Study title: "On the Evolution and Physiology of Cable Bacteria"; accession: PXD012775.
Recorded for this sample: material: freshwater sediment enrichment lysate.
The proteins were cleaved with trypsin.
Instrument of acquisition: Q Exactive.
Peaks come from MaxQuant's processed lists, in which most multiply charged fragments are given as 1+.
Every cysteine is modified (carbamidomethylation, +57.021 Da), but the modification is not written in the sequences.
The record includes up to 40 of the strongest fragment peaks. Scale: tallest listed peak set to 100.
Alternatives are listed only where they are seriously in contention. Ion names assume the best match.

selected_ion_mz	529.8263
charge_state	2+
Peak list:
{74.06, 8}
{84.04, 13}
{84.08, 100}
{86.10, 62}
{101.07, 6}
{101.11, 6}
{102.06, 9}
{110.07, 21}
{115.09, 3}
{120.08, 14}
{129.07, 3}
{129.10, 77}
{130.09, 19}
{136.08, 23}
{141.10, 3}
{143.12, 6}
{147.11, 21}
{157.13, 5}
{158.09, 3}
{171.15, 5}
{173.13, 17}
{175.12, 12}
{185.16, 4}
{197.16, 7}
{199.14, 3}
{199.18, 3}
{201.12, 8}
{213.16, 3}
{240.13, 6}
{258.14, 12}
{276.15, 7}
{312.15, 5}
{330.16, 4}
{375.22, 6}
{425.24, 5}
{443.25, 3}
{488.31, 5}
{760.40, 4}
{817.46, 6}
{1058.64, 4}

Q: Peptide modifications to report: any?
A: No, none to report.

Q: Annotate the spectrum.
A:
- 147.11: y_1 +K
- 276.15: y_2 +E
- 375.22: y_3 +V
- 488.31: y_4 +L
- 129.10: y_1-H2O
- 130.09: y_1-NH3
- 258.14: y_2-H2O
- 101.11: a_1
- 1058.64: precursor
- 312.15: internal ETV-H2O
- 330.16: internal ETV
- 443.25: internal LETV
- 74.06: immonium T
- 84.04: immonium E-H2O
- 84.08: immonium K-NH3
- 86.10: immonium L/I
- 102.06: immonium E

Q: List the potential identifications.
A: KLETVLVEK
Confidence: near certain, 99%
Could also be: nothing close

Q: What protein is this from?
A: Methyl-accepting chemotaxis protein (CDV28_10520, A0A521G3L5), residues 506 to 514.

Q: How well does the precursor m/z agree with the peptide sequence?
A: Calculated m/z: 529.8264; error: -0.2 ppm.